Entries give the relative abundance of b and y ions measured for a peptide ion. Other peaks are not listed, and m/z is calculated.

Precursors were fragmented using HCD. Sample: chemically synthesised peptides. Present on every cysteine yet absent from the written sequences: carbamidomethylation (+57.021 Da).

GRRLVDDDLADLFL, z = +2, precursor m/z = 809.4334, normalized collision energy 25
279.1703 : 0.040 "y2", 406.7223 : 0.060 "b7++", 464.2358 : 0.100 "b8++", 520.7778 : 0.020 "b9++", 556.2964 : 0.040 "b10++", 582.3834 : 0.010 "b5", 613.8098 : 1.000 "b11++", 670.3519 : 0.180 "b12++", 691.4025 : 0.040 "y6", 697.4104 : 0.160 "b6"
743.8860 : 0.250 "b13++", 780.9227 : 0.020 "y13++", 806.4294 : 0.030 "y7", 812.4373 : 0.140 "b7", 921.4564 : 0.030 "y8", 927.4643 : 0.100 "b8"

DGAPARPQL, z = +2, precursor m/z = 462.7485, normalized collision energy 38
132.1019 : 0.100 "y1", 173.0557 : 0.730 "b2", 244.0928 : 0.050 "b3", 260.1605 : 0.020 "y2", 341.2057 : 0.330 "y6++", 357.2133 : 0.150 "y3", 513.3143 : 0.100 "y4", 584.3515 : 0.440 "y5", 681.4042 : 1.000 "y6", 752.4413 : 0.050 "y7"
793.3951 : 0.010 "b8", 809.4628 : 0.030 "y8"

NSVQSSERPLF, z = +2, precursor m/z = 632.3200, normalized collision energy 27
202.0822 : 0.230 "b2", 301.1506 : 0.280 "b3", 376.2231 : 0.060 "y3", 482.2484 : 0.060 "y8++", 531.7825 : 0.070 "y9++", 661.3668 : 0.070 "y5", 748.3988 : 0.230 "y6", 835.4308 : 0.730 "y7", 888.4170 : 0.110 "b8", 963.4894 : 1.000 "y8"
1062.5579 : 0.240 "y9"

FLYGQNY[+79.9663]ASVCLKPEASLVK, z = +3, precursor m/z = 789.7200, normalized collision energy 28
147.1128 : 0.150 "y1", 246.1812 : 0.110 "y2", 261.1598 : 1.000 "b2", 359.2653 : 0.030 "y3", 424.2231 : 0.110 "b3", 446.2973 : 0.020 "y4", 481.2445 : 0.030 "b4", 517.3344 : 0.040 "y5", 572.8234 : 0.130 "y10++", 622.3575 : 0.040 "y11++"
665.8736 : 0.100 "y12++", 701.3922 : 0.220 "y13++", 743.4298 : 0.760 "y7", 822.9070 : 0.200 "y14++", 871.5247 : 0.140 "y8", 879.9285 : 0.500 "y15++", 972.4684 : 0.850 "y17++", 984.6088 : 0.070 "y9", 1054.0001 : 0.570 "y18++", 1111.0236 : 0.050 "b19++"
1144.6394 : 0.200 "y10", 1330.7399 : 0.040 "y12", 1401.7770 : 0.030 "y13"

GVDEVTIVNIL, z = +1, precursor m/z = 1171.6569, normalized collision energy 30
272.1241 : 0.362 "b3", 401.1667 : 1.000 "b4", 500.2351 : 0.793 "b5", 601.2828 : 0.931 "b6", 714.3668 : 0.621 "b7", 813.4352 : 0.396 "b8", 927.4782 : 0.241 "b9", 1040.5623 : 0.586 "b10"

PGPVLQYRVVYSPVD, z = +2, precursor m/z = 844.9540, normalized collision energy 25
134.0448 : 0.080 "y1", 330.1660 : 0.960 "y3", 351.2027 : 0.200 "b4", 417.1980 : 0.490 "y4", 464.2867 : 0.170 "b5", 555.3269 : 0.150 "b10++", 580.2613 : 0.090 "y5", 636.8586 : 0.230 "b11++", 680.3746 : 0.440 "b12++", 728.9010 : 0.200 "b13++"
767.9169 : 0.180 "y13++", 778.4352 : 1.000 "b14++", 911.5098 : 0.120 "b8", 1010.5782 : 0.100 "b9", 1097.5626 : 0.140 "y9", 1109.6466 : 0.320 "b10", 1225.6212 : 0.230 "y10", 1272.7100 : 0.300 "b11", 1338.7052 : 0.200 "y11", 1359.7419 : 0.540 "b12"